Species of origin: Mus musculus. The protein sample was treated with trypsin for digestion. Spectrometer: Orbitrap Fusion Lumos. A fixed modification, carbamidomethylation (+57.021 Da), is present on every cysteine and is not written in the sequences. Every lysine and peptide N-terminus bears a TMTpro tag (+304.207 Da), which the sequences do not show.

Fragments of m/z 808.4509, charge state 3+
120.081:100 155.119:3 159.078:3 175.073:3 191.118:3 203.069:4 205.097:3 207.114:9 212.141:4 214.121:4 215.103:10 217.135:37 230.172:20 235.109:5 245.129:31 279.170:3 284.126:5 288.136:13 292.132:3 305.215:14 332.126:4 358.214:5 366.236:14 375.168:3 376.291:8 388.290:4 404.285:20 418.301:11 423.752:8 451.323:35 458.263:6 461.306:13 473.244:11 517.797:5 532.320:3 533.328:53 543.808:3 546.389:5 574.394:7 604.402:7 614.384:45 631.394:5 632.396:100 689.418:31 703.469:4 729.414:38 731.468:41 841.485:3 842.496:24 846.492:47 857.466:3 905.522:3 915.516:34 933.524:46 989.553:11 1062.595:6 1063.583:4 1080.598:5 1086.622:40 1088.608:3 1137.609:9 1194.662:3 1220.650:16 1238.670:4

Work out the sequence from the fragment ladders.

A precursor at m/z 808.4509 with charge 3+ means a neutral mass of 2422.331 Da.

y series, reading in from the C-terminus, initial value water plus a proton (19.018):
y1 451.323: +432.305 = K(+304.21)
y2 614.384: +163.061 = Y
y3 729.414: +115.030 = D
y4 842.496: +113.082 = L/I
y6 1086.622: +244.126 = maybe F + P, or L/I + M; order not shown
MH+ minus the last y ion: 1336.72 = a stretch of undetermined residues

b ions: N-terminus first, starting mass one proton (1.007):
b1 418.301: +417.294 = L/I with the terminal +304.21
b2 533.328: +115.027 = D
b3 632.396: +99.068 = V
b4 731.468: +99.072 = V
b5 846.492: +115.024 = D
b6 933.524: +87.032 = S
b7 1080.598: +147.074 = F
b8 1137.609: +57.011 = G
b9 1238.670: +101.061 = T

b 1238.670 plus y 1086.622 differs from the neutral mass plus two protons by 99.05 = V

What the steps support is LDVVDSFGTV<244.126>LDYK; they leave the rest open. L = Leu or Ile.

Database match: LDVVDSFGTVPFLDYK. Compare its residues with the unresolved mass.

Gap 244.126 -> PF (244.121)
Total: 2422.328 Da calculated, 2422.331 Da from the precursor.

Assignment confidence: very high, 99%
Assigned peaks:
| m/z | ion |
|---|---|
| 120.081 | Imm-F |
| 159.078 | int GT |
| 175.073 | int DS-CO |
| 203.069 | int DS |
| 205.097 | int FG |
| 207.114 | int SF-CO |
| 215.103 | int DV |
| 217.135 | int PF-CO |
| 235.109 | int SF |
| 245.129 | int PF |
| 292.132 | int SFG |
| 305.215 | whole tag |
| 358.214 | int PFL |
| 418.301 | b1 |
| 451.323 | y1 |
| 473.244 | int PFLD |
| 533.328 | b2 |
| 543.808 | y6²⁺ |
| 604.402 | a3 |
| 614.384 | y2 |
| 632.396 | b3 |
| 703.469 | a4 |
| 729.414 | y3 |
| 731.468 | b4 |
| 842.496 | y4 |
| 846.492 | b5 |
| 915.516 | b6-H2O |
| 933.524 | b6 |
| 1062.595 | b7-H2O |
| 1080.598 | b7 |
| 1086.622 | y6 |
| 1137.609 | b8 |
| 1220.650 | b9-H2O |
| 1238.670 | b9 |